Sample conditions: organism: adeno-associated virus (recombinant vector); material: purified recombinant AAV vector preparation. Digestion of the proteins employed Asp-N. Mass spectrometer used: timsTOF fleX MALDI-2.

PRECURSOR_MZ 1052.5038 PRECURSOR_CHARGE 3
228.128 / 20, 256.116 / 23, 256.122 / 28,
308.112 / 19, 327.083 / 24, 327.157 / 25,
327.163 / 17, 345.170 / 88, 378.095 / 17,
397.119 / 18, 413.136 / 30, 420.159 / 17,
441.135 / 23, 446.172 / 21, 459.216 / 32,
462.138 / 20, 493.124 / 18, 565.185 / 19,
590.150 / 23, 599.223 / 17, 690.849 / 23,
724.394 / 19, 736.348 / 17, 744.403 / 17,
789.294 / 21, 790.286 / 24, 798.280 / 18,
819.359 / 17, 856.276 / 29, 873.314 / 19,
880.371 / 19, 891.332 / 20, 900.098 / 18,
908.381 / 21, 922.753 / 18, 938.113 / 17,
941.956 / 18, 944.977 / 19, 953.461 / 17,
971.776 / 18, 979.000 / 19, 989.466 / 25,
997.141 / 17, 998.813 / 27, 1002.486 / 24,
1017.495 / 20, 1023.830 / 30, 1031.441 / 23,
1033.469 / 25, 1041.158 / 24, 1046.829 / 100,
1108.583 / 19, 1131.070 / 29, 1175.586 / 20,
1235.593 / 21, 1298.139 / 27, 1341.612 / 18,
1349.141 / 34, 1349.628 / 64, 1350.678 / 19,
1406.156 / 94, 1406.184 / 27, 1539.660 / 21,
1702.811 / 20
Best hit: DNNNSNFTWTGASKYNLNGRESIINPGTA
Conf.: 60%
Could also be: anything else (40%)
Marked peaks:
228.128 / 20 <unknown>, 256.116 / 23 <unknown>, 256.122 / 28 <unknown>,
308.112 / 19 <unknown>, 327.083 / 24 <unknown>, 327.157 / 25 <unknown>,
327.163 / 17 <y4-H2O>, 345.170 / 88 <y4>, 378.095 / 17 <unknown>,
397.119 / 18 <unknown>, 413.136 / 30 <unknown>, 420.159 / 17 <unknown>,
441.135 / 23 <b4-NH3>, 446.172 / 21 <unknown>, 459.216 / 32 <y5>,
462.138 / 20 <unknown>, 493.124 / 18 <unknown>, 565.185 / 19 <unknown>,
590.150 / 23 <unknown>, 599.223 / 17 <unknown>, 690.849 / 23 <unknown>,
724.394 / 19 <unknown>, 736.348 / 17 <unknown>, 744.403 / 17 <unknown>,
789.294 / 21 <b7-NH3>, 790.286 / 24 <unknown>, 798.280 / 18 <unknown>,
819.359 / 17 <unknown>, 856.276 / 29 <unknown>, 873.314 / 19 <unknown>,
880.371 / 19 <unknown>, 891.332 / 20 <unknown>, 900.098 / 18 <unknown>,
908.381 / 21 <unknown>, 922.753 / 18 <unknown>, 938.113 / 17 <unknown>,
941.956 / 18 <unknown>, 944.977 / 19 <unknown>, 953.461 / 17 <unknown>,
971.776 / 18 <unknown>, 979.000 / 19 <unknown>, 989.466 / 25 <unknown>,
997.141 / 17 <unknown>, 998.813 / 27 <unknown>, 1002.486 / 24 <unknown>,
1017.495 / 20 <unknown>, 1023.830 / 30 <unknown>, 1031.441 / 23 <unknown>,
1033.469 / 25 <unknown>, 1041.158 / 24 <unknown>, 1046.829 / 100 <prec-NH3+++>,
1108.583 / 19 <unknown>, 1131.070 / 29 <unknown>, 1175.586 / 20 <y22++>,
1235.593 / 21 <unknown>, 1298.139 / 27 <unknown>, 1341.612 / 18 <unknown>,
1349.141 / 34 <b24++>, 1349.628 / 64 <unknown>, 1350.678 / 19 <unknown>,
1406.156 / 94 <b25++>, 1406.184 / 27 <unknown>, 1539.660 / 21 <unknown>,
1702.811 / 20 <unknown>